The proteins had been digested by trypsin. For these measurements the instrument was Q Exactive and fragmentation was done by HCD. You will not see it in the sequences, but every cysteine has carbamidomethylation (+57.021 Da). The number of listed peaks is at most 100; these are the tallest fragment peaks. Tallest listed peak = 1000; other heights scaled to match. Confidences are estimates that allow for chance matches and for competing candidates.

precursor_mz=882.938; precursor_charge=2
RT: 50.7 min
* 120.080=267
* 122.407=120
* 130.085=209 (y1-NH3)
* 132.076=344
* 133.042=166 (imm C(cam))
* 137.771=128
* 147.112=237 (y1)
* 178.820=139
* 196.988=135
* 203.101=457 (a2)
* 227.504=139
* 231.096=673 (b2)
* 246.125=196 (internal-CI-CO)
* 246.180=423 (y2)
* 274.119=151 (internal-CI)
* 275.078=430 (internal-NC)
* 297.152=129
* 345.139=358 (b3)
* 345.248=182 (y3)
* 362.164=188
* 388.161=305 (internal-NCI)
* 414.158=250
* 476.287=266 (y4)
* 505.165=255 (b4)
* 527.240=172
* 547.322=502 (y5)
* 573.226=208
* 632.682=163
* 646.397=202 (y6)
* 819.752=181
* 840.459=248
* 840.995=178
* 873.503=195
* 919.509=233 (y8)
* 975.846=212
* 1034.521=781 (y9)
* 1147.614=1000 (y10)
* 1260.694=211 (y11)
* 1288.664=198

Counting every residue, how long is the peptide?
Residues: 15.

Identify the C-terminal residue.
Lysine (K)

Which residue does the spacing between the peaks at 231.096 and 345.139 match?
Peak-to-peak difference 114.043; matches asparagine (N), residue mass 114.043.

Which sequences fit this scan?
TENCIIDCLVAMVVK
Match confidence: near certain, 99%

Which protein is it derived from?
HEAT repeat-containing protein 1 (HEATR1, Q9H583), residues 1892 to 1906.